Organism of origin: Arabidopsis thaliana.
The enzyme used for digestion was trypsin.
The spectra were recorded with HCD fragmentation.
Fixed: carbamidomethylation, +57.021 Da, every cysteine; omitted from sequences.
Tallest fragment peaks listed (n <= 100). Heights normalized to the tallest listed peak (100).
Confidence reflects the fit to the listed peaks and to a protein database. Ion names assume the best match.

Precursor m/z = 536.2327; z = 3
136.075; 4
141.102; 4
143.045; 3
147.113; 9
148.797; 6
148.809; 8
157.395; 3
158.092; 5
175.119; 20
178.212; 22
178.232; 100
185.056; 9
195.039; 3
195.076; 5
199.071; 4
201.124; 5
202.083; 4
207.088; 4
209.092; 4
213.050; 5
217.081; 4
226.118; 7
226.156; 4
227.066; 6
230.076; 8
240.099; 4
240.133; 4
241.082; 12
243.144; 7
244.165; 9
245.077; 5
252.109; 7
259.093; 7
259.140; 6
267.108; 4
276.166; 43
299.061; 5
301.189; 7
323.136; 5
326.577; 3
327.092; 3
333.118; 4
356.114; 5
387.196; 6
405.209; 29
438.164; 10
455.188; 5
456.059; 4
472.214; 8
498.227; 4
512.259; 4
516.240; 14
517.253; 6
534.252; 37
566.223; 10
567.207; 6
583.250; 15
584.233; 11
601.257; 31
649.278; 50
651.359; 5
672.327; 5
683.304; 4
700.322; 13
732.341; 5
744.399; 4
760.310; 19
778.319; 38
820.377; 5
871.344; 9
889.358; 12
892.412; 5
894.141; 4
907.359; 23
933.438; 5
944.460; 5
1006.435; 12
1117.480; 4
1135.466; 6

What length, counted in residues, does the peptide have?
It contains 13 residues.

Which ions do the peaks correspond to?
[(175.119, "y1"), (276.166, "y2"), (405.209, "y3"), (534.252, "y4"), (649.278, "y5"), (778.319, "y6"), (907.359, "y7"), (1006.435, "y8"), (1135.466, "y9"), (230.076, "b2"), (472.214, "b4"), (601.257, "b5"), (700.322, "b6"), (158.092, "y1-NH3"), (259.140, "y2-NH3"), (387.196, "y3-H2O"), (516.240, "y4-H2O"), (760.310, "y6-H2O"), (889.358, "y7-H2O"), (213.050, "b2-NH3"), (327.092, "b3-NH3"), (455.188, "b4-NH3"), (583.250, "b5-H2O"), (584.233, "b5-NH3"), (683.304, "b6-NH3"), (202.083, "a2"), (672.327, "a6"), (217.081, "int. ED-CO"), (227.066, "int. ED-H2O"), (241.082, "int. EE-H2O"), (243.144, "int. NK"), (245.077, "int. ED"), (259.093, "int. EE")]

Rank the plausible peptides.
DNNKEVEEDEETR [confident]

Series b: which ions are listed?
b2, b4, b5 and b6.

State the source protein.
Pescadillo homolog (PES, Q9LYK7), residues 319 to 331 (shared; other genes: 2).

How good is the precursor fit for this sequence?
The m/z calculates to 536.2324, so the error is +0.5 ppm.